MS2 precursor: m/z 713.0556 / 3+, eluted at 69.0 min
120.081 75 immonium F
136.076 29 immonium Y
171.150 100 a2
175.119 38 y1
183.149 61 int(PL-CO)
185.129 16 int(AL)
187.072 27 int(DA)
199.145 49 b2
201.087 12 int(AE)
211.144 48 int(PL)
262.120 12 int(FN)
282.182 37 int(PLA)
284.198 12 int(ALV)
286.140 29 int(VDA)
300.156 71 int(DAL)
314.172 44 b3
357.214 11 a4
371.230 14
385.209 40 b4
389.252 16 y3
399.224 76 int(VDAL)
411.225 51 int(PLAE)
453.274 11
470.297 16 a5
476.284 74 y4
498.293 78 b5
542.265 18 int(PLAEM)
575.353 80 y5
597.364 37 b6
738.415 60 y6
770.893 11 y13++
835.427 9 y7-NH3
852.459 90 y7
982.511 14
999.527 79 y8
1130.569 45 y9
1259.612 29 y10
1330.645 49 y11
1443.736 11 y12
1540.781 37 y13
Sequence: VVDALVPLAEMFNYVSTLR
Chance of being right: 90%
Chemical formula: C98H157N23O28S; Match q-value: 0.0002

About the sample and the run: Proteins were subjected to digestion with trypsin. The peptide ions were fragmented by HCD.